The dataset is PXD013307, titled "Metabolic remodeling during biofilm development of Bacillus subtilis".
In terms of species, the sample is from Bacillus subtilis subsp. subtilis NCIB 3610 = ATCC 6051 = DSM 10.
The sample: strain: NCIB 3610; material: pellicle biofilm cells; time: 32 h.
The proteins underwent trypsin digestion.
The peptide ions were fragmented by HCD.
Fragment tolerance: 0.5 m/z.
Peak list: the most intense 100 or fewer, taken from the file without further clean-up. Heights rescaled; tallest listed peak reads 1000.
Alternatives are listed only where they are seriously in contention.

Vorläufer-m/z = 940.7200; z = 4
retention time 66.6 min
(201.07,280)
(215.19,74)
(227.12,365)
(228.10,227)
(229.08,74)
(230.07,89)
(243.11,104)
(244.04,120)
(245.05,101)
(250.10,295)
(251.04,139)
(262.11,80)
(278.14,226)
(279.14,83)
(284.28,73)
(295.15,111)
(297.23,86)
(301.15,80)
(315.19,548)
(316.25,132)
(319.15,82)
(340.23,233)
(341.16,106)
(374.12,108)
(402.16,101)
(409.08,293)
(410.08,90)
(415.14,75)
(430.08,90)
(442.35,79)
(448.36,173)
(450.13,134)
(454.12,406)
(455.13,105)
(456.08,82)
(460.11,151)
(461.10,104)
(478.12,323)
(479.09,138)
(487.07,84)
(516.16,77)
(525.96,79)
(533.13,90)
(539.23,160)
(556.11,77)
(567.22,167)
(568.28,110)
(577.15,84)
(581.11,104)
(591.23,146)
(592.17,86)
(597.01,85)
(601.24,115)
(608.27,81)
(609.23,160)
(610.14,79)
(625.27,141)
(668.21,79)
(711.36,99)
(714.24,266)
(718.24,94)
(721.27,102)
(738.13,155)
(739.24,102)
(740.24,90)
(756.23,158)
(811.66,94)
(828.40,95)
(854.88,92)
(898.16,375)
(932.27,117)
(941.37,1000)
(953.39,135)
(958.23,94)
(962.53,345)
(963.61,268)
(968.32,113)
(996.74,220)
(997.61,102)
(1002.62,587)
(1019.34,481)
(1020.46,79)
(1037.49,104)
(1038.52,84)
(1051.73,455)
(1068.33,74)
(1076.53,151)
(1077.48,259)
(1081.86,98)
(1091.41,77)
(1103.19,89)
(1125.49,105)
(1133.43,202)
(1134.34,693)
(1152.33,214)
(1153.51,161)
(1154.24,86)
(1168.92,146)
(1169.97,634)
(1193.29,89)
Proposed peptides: {"SINYMFPELNITANDIESSWAGLRPLIHEEGKD": "99%"}
Elemental formula: C167H255N43O54S
Precursor error: +6.9 ppm
Matched intensity: 26%
Protein: Aerobic glycerol-3-phosphate dehydrogenase (glpD, P18158)
Protein positions: 320-352
Organism: Bacillus subtilis
Order not fixed by the main ion series: S1-I2, F6-A13, S18-R24, P25-I27, K32-D33
Peak labels:
b_2 201.07
y_2-H2O 244.04
y_2 262.11
b_3 315.19
y_3 319.15
b_4 478.12
b_4 isotope 479.09
y_5 577.15
b_5-H2O 591.23
b_5 609.23
b_5 isotope 610.14
y_6 714.24
b_6 or y_20 3+ 756.23
y_16 2+ 898.16
y_17 2+ 962.53
y_18 2+ 1019.34
y_9 1037.49
y_9 isotope 1038.52
y_19 2+ 1076.53
b_9-H2O 1077.48
y_20 2+ 1133.43